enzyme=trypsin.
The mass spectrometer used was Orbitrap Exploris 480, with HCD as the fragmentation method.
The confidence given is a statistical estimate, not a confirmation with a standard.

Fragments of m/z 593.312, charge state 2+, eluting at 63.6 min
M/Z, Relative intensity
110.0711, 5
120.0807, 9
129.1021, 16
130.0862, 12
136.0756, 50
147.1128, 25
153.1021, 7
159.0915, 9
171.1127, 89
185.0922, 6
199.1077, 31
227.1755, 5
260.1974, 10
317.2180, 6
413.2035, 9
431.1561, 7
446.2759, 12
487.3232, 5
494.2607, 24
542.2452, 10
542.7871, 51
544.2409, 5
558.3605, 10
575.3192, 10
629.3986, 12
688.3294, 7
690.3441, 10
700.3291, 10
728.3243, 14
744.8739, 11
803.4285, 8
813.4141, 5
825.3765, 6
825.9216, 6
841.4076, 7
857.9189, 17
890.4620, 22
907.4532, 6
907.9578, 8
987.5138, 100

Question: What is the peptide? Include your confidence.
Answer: TPPSIDEWLK
Probability: 99%
Competing matches: n/a

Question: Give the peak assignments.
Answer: [(129.1021, "y1-H2O"), (130.0862, "y1-NH3"), (147.1128, "y1"), (159.0915, "immonium W"), (171.1127, "a2"), (185.0922, "int PS"), (199.1077, "b2"), (260.1974, "y2"), (413.2035, "int PSID"), (431.1561, "int DEW"), (446.2759, "y3"), (494.2607, "y8(2+)"), (542.2452, "int PSIDE"), (542.7871, "y9(2+)"), (544.2409, "int IDEW"), (575.3192, "y4"), (690.3441, "y5"), (728.3243, "int PSIDEW"), (803.4285, "y6"), (890.4620, "y7"), (987.5138, "y8")]
Apparently also in the isolation window: ILQM[+15.9949]HANHREEIPEVYAGDIAAAVGLK (5+), giving b2 227.1755, y3 317.2180, y5 487.3232, y6 558.3605, y7 629.3986